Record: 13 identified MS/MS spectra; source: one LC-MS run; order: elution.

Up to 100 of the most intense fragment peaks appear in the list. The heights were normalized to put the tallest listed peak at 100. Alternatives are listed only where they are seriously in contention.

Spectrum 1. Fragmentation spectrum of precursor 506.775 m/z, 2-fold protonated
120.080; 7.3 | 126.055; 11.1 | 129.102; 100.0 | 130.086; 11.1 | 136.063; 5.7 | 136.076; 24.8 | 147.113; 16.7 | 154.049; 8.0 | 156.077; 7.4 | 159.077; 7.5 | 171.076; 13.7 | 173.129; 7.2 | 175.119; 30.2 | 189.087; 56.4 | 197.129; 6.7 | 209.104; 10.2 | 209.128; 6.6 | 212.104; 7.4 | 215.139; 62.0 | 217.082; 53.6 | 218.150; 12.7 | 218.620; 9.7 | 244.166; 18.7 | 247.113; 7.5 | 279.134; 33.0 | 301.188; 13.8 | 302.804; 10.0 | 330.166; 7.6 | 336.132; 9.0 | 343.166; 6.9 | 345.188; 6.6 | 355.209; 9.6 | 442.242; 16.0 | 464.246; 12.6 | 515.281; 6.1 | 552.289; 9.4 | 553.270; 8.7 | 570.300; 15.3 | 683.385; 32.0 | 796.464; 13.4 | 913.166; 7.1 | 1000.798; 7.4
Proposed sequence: SEIIQSHAK - 99%
Mods: none; Calculated mass: 1011.5349 Da
Fragment annotation:
ion	m/z
y1-H2O	129.10
y1-NH3	130.09
y1	147.11
a2	189.09
b2	217.08
y2	218.15
b3	330.17
y3	355.21
y4	442.24
y5-H2O	552.29
y5-NH3	553.27
y5	570.30
y6	683.39
y7	796.46

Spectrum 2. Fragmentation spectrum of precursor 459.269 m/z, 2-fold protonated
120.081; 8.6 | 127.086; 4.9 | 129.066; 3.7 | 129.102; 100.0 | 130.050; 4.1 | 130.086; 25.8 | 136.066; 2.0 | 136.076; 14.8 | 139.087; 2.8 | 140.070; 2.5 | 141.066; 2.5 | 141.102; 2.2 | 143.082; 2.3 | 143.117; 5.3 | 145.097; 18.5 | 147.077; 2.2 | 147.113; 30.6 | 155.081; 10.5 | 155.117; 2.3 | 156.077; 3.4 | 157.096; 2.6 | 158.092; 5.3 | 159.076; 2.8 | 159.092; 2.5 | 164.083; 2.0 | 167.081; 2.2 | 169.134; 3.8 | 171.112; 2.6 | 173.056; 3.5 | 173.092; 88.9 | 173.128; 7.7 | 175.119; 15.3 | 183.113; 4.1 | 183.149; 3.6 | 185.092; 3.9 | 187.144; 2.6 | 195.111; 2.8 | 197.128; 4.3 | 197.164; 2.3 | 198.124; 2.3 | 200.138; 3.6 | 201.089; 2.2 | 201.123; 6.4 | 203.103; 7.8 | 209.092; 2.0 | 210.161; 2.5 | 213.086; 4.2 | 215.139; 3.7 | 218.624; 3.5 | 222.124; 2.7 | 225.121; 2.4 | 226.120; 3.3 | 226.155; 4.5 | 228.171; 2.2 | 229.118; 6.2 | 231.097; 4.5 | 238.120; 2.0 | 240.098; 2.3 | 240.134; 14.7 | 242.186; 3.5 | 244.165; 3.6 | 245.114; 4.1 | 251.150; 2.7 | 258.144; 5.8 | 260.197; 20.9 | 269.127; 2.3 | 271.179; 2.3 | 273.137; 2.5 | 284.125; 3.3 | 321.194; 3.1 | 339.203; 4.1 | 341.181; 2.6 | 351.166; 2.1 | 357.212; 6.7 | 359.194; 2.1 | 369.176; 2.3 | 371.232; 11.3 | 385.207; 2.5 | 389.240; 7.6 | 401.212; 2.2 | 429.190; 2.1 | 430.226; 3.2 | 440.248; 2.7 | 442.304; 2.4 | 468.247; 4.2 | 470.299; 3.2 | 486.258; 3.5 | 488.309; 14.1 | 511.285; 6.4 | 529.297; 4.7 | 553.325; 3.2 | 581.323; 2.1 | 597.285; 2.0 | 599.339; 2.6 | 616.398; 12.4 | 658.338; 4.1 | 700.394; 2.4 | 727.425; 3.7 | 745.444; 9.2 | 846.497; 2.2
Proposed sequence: ATEKVELK - 99%
Mods: none; Calculated mass: 916.5229 Da
Fragment annotation:
ion	m/z
y1-H2O	129.10
y1-NH3	130.09
a2	145.10
y1	147.11
b2-H2O	155.08
b2	173.09
internal VE-CO	201.12
internal TE-CO	203.10
internal TE-H2O	213.09
internal KV	228.17
internal VE	229.12
internal TE	231.10
internal EK-H2O	240.13
y2-H2O	242.19
internal EK	258.14
y2	260.20
b3-H2O	284.13
internal EKV-H2O	339.20
internal TEK-H2O	341.18
internal EKV	357.21
internal TEK	359.19
y3-H2O	371.23
y3	389.24
b4	430.23
y4-H2O	470.30
internal EKVE	486.26
y4	488.31
b5-H2O	511.29
b5	529.30
y5	616.40
b6	658.34
y6-H2O	727.43
y6	745.44
y7	846.50

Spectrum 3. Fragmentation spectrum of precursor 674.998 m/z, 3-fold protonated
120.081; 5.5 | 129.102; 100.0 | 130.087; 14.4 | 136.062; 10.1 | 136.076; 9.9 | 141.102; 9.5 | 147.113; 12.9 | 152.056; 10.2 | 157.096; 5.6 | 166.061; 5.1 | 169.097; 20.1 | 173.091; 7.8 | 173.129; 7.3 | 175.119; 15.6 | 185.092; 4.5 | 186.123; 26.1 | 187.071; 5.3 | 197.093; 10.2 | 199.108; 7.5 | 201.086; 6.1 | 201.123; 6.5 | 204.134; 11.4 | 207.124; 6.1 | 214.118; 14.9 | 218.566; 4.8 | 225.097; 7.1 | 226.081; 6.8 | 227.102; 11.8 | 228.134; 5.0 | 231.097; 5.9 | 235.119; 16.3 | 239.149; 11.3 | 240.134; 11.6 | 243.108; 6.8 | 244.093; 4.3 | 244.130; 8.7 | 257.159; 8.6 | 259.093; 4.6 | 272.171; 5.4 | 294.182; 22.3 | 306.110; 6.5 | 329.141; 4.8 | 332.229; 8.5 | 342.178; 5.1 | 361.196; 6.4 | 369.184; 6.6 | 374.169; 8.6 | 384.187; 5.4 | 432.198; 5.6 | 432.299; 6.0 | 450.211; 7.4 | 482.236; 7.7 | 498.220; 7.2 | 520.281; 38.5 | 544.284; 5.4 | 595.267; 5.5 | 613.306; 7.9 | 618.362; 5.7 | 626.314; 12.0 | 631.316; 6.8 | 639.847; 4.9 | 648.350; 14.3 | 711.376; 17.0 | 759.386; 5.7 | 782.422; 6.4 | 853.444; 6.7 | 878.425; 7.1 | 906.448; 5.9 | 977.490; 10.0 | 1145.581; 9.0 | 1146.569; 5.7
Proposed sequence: VNQSPHSQPAAEEKPEFK - 90%
Mods: none; Calculated mass: 2021.9807 Da
Fragment annotation:
ion	m/z
immonium F	120.08
y1-H2O	129.10
y1-NH3	130.09
y1	147.11
a2	186.12
b2-NH3	197.09
b2	214.12
internal PAA	240.13
y2	294.18
b3	342.18
internal PEF	374.17
internal SQPA	384.19
internal QSPH	450.21
internal PAAEE	498.22
y4	520.28
internal PAAEEK	626.31
b8	878.43
y7	906.45
y8	977.49
y10	1145.58

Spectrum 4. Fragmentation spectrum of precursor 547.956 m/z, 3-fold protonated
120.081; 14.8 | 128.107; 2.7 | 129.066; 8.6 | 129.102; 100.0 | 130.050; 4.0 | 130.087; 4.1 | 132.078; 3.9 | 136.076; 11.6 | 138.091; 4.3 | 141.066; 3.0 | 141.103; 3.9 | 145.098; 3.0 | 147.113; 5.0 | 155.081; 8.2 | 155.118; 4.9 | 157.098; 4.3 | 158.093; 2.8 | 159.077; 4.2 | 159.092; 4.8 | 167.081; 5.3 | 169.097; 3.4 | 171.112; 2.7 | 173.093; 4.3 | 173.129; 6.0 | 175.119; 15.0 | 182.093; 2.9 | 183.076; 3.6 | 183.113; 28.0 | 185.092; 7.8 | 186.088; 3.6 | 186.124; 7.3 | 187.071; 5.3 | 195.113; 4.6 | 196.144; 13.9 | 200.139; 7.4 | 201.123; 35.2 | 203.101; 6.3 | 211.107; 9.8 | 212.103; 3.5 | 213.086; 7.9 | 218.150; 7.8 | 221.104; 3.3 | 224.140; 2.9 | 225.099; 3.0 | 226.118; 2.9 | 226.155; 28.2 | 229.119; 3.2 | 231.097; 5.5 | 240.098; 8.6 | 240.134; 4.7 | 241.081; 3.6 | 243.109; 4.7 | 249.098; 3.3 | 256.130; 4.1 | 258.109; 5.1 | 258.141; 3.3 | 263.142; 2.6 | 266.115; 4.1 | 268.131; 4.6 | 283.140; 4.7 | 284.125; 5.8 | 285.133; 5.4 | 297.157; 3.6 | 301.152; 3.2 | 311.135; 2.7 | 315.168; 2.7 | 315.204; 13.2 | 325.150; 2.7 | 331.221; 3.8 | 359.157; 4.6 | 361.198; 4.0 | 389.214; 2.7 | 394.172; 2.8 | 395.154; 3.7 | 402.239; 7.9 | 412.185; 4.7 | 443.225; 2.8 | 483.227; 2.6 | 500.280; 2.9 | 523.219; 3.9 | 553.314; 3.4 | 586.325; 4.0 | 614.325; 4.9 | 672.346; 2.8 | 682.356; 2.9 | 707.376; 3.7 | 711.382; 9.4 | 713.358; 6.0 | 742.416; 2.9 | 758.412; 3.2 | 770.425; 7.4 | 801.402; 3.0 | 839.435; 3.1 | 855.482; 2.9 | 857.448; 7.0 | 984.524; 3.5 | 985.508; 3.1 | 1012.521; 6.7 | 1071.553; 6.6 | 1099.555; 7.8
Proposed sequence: EVGGQSAVRGAVESPKA - 90%
Mods: none; Calculated mass: 1640.8482 Da
Fragment annotation:
ion	m/z
y2-H2O	200.14
a2	201.12
b2-H2O	211.11
y2	218.15
b2	229.12
a3	258.14
b3-H2O	268.13
y3	315.20
b4-H2O	325.15
y4	402.24
y12²⁺	586.33
y15²⁺	707.38
y8	758.41
a11	984.52
b11	1012.52

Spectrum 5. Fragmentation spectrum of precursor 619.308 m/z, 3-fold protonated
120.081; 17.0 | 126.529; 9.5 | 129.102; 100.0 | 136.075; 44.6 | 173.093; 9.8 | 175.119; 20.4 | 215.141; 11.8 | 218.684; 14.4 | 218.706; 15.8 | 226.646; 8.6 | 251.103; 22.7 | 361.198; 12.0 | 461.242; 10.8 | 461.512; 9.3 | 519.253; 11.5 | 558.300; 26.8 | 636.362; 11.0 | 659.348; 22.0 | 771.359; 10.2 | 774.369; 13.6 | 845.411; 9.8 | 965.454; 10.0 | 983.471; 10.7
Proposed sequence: KLESTISDHADTPGATGR - 90%
Mods: none; Calculated mass: 1854.9072 Da
Fragment annotation:
ion	m/z
y1	175.12
y5	461.24
y6	558.30
y7	659.35
y8	774.37
y9	845.41
y10-NH3	965.45

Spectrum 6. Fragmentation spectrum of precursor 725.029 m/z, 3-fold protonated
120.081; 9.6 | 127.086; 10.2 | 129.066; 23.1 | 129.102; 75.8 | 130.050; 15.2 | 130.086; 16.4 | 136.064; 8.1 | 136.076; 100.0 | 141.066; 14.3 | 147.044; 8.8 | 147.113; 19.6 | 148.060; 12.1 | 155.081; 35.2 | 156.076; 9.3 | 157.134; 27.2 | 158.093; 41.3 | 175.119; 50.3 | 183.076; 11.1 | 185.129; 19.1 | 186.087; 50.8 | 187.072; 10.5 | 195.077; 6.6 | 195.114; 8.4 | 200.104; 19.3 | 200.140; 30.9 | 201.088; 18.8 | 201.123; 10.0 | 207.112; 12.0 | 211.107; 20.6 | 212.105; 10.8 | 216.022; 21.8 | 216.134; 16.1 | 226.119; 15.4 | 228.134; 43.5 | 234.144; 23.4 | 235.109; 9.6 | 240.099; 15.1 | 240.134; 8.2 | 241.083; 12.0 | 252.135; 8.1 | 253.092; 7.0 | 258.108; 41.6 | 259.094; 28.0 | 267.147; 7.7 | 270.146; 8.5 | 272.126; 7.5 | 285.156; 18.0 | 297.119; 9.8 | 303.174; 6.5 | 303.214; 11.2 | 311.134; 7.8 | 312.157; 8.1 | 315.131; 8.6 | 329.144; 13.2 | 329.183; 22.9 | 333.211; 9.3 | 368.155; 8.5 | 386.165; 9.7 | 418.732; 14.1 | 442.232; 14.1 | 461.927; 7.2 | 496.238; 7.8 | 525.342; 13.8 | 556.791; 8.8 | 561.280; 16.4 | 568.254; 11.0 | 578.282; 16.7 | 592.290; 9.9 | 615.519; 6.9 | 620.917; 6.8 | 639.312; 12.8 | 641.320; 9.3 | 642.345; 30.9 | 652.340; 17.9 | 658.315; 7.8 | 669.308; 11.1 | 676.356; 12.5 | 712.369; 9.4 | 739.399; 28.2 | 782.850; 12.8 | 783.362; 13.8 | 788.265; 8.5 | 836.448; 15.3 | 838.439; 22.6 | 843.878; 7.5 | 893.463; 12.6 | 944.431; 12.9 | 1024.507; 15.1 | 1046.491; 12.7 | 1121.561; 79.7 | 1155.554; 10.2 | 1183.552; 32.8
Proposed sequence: TSKPTRDMEHPGPPPPDVSK - 90%
Mods: none; Calculated mass: 2172.0634 Da
Fragment annotation:
ion	m/z
y1-H2O	129.10
y1-NH3	130.09
y1	147.11
y2-H2O	216.13
y2	234.14
y3	333.21
y8²⁺	418.73
y6	642.35
b12²⁺	669.31
y7	739.40
y8	836.45
y9	893.46
b9	1046.49
a10	1155.55
b10	1183.55
Likely interfering peptide: NLTPGESVYGEKR, charge 2, m/z 725.37; its peaks: y1 175.12, b2 228.13, y2 303.21, b3 329.18, y5 652.34, y7 838.44, y9 1024.51, y10 1121.56

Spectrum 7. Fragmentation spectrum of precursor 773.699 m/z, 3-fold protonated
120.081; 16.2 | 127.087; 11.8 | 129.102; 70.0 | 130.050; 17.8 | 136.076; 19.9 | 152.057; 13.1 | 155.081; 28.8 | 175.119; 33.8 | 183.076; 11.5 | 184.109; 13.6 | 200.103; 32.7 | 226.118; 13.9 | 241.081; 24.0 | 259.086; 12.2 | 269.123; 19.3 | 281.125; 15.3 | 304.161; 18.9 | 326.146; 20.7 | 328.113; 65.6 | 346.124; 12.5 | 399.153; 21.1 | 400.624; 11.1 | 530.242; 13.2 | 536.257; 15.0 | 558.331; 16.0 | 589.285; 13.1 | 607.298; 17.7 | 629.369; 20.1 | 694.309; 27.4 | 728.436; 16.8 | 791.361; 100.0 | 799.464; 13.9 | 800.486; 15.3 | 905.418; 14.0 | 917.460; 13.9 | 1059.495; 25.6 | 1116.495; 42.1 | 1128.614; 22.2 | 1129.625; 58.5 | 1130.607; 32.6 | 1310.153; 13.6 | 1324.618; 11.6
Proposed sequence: AQAGAHAGPVGSAQGPGNPGFGEER - 90%
Mods: none; Calculated mass: 2318.0788 Da
Fragment annotation:
ion	m/z
immonium F	120.08
y1	175.12
b2-NH3	183.08
b2	200.10
internal AGP	226.12
internal PGN	269.12
y2	304.16
internal GPGN	326.15
y10²⁺	530.24
b6	536.26
b7-H2O	589.29
b7	607.30
y6	694.31
y7	791.36
y8	905.42
b11	917.46
y10	1059.50
y11	1116.50

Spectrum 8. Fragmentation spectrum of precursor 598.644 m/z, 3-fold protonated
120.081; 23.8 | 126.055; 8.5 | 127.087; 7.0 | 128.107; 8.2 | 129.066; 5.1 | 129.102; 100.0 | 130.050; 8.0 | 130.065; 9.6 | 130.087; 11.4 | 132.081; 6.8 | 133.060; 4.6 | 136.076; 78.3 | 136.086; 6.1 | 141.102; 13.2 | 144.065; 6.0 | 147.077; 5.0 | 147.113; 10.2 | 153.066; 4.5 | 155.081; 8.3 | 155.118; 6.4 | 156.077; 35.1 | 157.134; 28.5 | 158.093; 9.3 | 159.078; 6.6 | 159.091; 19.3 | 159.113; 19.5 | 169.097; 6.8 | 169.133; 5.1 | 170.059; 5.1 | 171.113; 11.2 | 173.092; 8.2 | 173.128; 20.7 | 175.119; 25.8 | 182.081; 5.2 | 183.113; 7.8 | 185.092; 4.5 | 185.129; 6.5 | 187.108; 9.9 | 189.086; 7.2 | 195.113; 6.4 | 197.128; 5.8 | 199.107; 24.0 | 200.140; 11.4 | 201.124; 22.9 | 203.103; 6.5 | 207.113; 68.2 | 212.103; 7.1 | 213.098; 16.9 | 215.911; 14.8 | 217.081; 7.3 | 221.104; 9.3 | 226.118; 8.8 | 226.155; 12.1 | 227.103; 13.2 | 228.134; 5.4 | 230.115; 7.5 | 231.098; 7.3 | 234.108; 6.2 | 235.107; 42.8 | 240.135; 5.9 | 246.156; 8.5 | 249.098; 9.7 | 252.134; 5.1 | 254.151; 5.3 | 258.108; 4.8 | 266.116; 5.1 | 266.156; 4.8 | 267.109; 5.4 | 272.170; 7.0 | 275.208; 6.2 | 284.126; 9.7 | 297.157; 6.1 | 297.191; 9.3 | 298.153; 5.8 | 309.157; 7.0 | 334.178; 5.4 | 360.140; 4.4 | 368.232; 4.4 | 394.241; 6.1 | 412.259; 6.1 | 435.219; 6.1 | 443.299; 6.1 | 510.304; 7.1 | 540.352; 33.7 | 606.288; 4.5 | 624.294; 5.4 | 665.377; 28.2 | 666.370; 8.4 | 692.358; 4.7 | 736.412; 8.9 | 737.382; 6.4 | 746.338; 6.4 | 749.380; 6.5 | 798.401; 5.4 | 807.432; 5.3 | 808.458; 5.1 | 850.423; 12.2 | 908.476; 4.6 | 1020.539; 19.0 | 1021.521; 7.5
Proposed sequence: AYVTPEGPATAAPKNLGH - 90%
Mods: none; Calculated mass: 1792.9108 Da
Fragment annotation:
ion	m/z
immonium Y	136.08
y1	156.08
a2	207.11
y4-NH3²⁺	212.10
y2	213.10
internal GPA	226.12
b2	235.11
internal AAP	240.14
internal PEG-H2O	266.12
internal PEG	284.13
internal APK	297.19
b3	334.18
b4	435.22
internal PKNLG	510.30
y6	665.38
y7	736.41
y8	807.43

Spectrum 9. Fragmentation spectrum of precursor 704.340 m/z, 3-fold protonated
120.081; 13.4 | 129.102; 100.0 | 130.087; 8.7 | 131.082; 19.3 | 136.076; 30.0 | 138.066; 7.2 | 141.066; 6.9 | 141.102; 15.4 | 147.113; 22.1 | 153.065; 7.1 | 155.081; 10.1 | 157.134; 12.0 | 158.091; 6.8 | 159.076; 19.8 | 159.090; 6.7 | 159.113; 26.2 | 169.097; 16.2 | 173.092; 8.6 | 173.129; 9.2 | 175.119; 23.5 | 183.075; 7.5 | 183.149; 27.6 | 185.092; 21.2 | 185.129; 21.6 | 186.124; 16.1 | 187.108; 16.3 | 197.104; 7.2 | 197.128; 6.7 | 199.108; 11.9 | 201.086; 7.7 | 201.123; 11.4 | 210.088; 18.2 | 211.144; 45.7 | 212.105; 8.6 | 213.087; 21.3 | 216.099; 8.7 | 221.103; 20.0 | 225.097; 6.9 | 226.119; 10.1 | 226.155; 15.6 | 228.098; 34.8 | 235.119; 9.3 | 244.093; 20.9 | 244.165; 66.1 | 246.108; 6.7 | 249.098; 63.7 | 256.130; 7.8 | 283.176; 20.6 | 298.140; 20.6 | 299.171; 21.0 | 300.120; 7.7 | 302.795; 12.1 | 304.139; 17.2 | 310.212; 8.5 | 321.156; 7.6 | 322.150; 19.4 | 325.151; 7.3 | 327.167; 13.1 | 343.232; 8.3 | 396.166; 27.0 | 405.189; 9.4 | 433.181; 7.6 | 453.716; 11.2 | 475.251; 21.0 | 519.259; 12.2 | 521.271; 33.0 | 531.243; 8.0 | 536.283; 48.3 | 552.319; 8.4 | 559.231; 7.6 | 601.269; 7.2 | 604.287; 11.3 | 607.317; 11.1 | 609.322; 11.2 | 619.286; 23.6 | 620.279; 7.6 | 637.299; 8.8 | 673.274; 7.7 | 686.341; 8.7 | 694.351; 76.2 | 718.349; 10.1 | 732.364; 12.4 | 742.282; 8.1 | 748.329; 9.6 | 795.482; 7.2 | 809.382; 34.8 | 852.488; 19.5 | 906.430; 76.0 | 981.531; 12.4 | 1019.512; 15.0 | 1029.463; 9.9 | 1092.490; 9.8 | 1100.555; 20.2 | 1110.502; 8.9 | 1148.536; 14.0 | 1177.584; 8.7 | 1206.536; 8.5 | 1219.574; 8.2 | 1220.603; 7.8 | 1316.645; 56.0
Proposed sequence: ASSVEPSHPAEIPDSAPTYR - 99%
Mods: none; Calculated mass: 2109.9967 Da
Fragment annotation:
ion	m/z
a2	131.08
immonium Y	136.08
b2-H2O	141.07
y1-NH3	158.09
b2	159.08
y1	175.12
b3-H2O	228.10
b3	246.11
internal SAP	256.13
internal PAE	298.14
internal PDS	300.12
internal PSH-H2O	304.14
y2-NH3	321.16
internal PSH	322.15
b4-H2O	327.17
y7²⁺	405.19
y8²⁺	453.72
y4-NH3	519.26
y4	536.28
y5	607.32
internal PSHPAE	619.29
y6	694.35
y13-H2O²⁺	718.35
y7	809.38
y8	906.43
y9	1019.51
b11	1092.49
y11	1219.57
y12	1316.65

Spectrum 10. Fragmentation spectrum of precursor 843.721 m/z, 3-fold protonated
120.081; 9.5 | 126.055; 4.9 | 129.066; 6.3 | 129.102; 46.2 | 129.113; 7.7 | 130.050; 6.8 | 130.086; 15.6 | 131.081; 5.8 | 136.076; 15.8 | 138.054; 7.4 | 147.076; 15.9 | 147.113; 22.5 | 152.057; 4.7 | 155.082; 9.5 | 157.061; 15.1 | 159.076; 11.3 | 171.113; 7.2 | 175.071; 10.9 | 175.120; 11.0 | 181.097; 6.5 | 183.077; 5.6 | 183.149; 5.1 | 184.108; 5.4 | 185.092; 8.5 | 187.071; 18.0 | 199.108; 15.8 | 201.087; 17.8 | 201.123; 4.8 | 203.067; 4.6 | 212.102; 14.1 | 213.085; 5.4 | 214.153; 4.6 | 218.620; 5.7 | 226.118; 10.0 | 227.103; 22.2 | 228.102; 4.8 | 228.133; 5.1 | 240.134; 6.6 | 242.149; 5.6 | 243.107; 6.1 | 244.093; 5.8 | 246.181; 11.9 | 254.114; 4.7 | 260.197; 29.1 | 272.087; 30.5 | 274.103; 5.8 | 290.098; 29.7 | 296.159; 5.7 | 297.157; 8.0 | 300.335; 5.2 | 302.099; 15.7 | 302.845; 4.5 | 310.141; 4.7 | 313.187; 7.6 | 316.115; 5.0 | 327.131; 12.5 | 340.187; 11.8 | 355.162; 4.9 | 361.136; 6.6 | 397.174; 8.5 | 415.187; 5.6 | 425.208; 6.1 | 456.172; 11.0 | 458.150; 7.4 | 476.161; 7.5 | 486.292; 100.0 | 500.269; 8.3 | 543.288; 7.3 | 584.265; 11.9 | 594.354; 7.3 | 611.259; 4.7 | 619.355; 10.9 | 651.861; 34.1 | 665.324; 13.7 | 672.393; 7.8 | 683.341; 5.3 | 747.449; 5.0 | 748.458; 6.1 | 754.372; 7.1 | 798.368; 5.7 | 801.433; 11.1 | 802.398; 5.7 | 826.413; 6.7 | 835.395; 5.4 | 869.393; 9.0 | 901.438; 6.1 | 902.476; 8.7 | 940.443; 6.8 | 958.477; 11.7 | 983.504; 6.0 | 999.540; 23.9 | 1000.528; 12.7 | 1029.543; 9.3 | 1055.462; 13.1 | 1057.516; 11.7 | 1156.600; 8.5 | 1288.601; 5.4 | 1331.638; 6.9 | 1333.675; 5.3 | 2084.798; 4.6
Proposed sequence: SSDADPNDEKVADADPTESVPELK - 90%
Mods: none; Calculated mass: 2528.1402 Da
Fragment annotation:
ion	m/z
y1-H2O	129.10
y1-NH3	130.09
a2	147.08
y1	147.11
b2-H2O	157.06
b2	175.07
y2	260.20
b3-H2O	272.09
internal SDA	274.10
b3	290.10
internal DAD	302.10
internal DPN	327.13
internal PEL	340.19
b4	361.14
internal PNDE	456.17
b5-H2O	458.15
b5	476.16
y4	486.29
y9²⁺	500.27
internal PNDEK	584.27
y6	672.39
y7	801.43
y8	902.48
y9	999.54

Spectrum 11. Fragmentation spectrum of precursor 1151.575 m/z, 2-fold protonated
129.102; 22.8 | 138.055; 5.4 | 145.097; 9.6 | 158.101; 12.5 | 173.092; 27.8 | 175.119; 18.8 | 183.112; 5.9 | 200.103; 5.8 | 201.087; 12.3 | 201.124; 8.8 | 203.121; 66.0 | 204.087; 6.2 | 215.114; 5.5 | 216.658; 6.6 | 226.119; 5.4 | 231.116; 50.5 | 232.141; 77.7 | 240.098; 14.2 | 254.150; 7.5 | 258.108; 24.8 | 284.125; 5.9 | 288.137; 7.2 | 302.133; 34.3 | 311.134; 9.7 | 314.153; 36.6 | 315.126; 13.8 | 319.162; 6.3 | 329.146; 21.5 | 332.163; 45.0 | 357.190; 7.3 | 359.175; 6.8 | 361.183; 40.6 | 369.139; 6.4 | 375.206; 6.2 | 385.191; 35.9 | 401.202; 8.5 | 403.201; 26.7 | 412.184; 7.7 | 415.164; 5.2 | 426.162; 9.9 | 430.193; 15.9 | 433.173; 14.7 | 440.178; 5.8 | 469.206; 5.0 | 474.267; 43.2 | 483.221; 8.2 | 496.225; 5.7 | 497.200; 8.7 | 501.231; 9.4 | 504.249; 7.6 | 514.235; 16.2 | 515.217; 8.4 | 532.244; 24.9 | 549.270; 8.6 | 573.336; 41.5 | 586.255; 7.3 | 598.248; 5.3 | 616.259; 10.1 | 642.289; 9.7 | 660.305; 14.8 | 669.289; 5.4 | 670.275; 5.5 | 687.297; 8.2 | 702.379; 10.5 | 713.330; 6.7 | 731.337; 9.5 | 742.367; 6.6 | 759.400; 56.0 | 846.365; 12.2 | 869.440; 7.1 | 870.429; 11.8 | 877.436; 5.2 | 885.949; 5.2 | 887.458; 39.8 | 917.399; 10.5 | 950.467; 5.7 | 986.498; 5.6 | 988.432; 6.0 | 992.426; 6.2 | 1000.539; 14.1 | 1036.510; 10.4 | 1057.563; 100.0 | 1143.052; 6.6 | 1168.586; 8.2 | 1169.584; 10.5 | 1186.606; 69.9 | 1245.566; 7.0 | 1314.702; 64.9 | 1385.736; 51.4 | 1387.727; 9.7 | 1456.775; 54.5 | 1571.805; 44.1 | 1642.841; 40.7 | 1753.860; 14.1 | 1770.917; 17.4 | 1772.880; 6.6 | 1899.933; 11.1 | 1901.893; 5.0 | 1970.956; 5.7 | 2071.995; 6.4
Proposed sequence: MVTAEQADAAKEGLQGEVIEGR - 99%
Mods: none; Calculated mass: 2301.1271 Da
Fragment annotation:
ion	m/z
internal TA-CO	145.10
internal TA	173.09
y1	175.12
internal VT-H2O	183.11
internal QA	200.10
internal AE	201.09
internal VT	201.12
a2	203.12
y2-NH3	215.11
b2	231.12
y2	232.14
internal EQ-H2O	240.10
internal EQ	258.11
internal TAE-H2O	284.13
internal TAE	302.13
internal AEQ-H2O	311.13
b3-H2O	314.15
internal AEQ	329.15
b3	332.16
y3	361.18
a4	375.21
b4-H2O	385.19
internal VTAE	401.20
b4	403.20
internal TAEQ	430.19
y4	474.27
a5	504.25
b5-H2O	514.24
b5	532.24
y5	573.34
b6-H2O	642.29
b6	660.31
y6	702.38
b7-H2O	713.33
b7	731.34
y7-NH3	742.37
y7	759.40
b8	846.37
y8-H2O	869.44
y8-NH3	870.43
y17-NH3²⁺	877.44
y17²⁺	885.95
y8	887.46
b9	917.40
y18²⁺	950.47
b10	988.43
y9	1000.54
y20²⁺	1036.51
y10	1057.56
p-NH3²⁺	1143.05
y11-H2O	1168.59
y11-NH3	1169.58
y11	1186.61
b12	1245.57
y12	1314.70
y13	1385.74
y14	1456.78
y15	1571.81
y16	1642.84
y17-NH3	1753.86
y17	1770.92
y18	1899.93
y19	1970.96

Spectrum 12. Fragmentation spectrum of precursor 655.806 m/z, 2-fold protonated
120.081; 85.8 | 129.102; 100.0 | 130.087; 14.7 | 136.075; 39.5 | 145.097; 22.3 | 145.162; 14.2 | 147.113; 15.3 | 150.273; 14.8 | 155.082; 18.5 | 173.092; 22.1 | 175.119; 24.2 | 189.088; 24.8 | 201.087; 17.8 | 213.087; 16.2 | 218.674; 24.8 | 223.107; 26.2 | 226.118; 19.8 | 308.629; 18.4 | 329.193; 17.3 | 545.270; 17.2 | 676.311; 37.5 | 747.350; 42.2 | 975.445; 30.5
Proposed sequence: TSFDIAMSEGPR - 99%
Mods: none; Calculated mass: 1309.5973 Da
Fragment annotation:
ion	m/z
immonium F	120.08
internal GP	155.08
y1	175.12
b2	189.09
y3	329.19
y5	545.27
y6	676.31
y7	747.35
y9	975.45

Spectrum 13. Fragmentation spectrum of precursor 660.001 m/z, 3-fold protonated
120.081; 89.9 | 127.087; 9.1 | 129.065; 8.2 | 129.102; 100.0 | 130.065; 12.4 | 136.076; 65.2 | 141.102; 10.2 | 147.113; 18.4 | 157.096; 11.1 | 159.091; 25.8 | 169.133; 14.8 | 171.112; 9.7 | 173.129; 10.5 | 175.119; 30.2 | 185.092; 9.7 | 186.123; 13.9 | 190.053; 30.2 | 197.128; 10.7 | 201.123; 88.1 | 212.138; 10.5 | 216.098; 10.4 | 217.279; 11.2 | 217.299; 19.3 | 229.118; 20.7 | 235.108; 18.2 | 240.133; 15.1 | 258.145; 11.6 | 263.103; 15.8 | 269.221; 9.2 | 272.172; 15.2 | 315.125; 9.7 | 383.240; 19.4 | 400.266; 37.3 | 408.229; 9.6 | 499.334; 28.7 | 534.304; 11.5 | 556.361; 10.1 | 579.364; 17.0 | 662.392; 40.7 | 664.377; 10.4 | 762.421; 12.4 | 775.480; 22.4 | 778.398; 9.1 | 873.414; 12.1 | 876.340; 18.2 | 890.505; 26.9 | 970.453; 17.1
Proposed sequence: (ac)-M(ox)ENEKGEIVDLYVPRK - 99%
Mods: acetylation on the N-terminus and oxidation on M1; Calculated mass: 1976.9877 Da
Fragment annotation:
ion	m/z
y1-H2O	129.10
immonium Y	136.08
y1	147.11
b1	190.05
y3-NH3	383.24
y3	400.27
y4	499.33
y5	662.39
y6	775.48
b7	876.34
y7	890.51

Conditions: Trypsin shaving of the conidial surface of four Aspergillus species (A. fumigatus, A. fischeri, A. oerlinghausenensis, A. lentulus) in resting and swollen (4 h germinated) conidia. The aim is to find surface proteins unique to A. fumigatus. Three biological replicates per species. The sample: material: conidial surface peptides (trypsin shaving); medium: potato dextrose agar. Proteins were subjected to digestion with trypsin. The instrument used was Q Exactive HF.